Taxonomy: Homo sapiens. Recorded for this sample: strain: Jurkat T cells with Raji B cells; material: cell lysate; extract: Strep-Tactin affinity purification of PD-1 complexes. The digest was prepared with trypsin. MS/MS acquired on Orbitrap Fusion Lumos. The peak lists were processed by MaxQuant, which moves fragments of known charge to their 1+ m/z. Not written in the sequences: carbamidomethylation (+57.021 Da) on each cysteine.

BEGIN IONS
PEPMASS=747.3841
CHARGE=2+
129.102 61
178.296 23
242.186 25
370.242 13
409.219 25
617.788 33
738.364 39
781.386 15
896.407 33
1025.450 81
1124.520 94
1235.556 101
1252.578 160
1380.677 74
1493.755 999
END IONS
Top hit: LKQVEDEKN(deam)SFR
ID confidence: very likely
Competing matches: -
Chemical formula: C64H104N18O23; Precursor error: +1.0 ppm; Bonds covered: 7 of 11; Source protein: Myosin-9 (MYH9, P35579); Position in protein: 1331-1342
Annotated peaks: 409.219 is y3+ | 781.386 is y6+ | 896.407 is y7+ | 1025.450 is y8+ | 1124.520 is y9+ | 1252.578 is y10+ | 1380.677 is y11+ | 242.186 is b2+ | 370.242 is b3+ | 1235.556 is y10-NH3+ | 617.788 is y10-H2O++ | 1493.755 is prec+